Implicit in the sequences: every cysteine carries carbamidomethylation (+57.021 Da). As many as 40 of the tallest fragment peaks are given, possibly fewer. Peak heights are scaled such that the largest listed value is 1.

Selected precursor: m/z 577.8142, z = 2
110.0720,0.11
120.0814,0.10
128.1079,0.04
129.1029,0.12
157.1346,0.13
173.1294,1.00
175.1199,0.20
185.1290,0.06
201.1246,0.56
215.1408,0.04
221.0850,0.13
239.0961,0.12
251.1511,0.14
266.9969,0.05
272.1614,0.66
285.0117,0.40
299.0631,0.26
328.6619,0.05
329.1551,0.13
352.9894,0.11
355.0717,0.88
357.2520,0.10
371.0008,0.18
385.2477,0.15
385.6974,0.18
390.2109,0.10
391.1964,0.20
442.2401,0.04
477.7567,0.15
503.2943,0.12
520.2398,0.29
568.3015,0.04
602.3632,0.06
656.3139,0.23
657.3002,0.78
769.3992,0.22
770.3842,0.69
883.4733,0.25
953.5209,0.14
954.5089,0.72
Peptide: TVAILHESQ(deam)R
Match probability: 0.99
Elemental formula: C49H83N15O17; Precursor error: +4.1 ppm; Matched intensity: 66%; Cleavages seen: 7 of 9
Ion assignments: 175.1199 [y1], 391.1964 [y3], 520.2398 [y4], 657.3002 [y5], 329.1551 [y5^2+], 770.3842 [y6], 385.6974 [y6^2+], 883.4733 [y7], 442.2401 [y7^2+], 954.5089 [y8], 477.7567 [y8^2+], 201.1246 [b2], 272.1614 [b3], 385.2477 [b4], 173.1294 [a2], 357.2520 [a4], 157.1346 [int(AI-CO)], 185.1290 [int(AI)], 251.1511 [int(LH)], 110.0720 [H immonium]

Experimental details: Sample species: Homo sapiens. The proteins underwent trypsin digestion. The fragments were produced by HCD.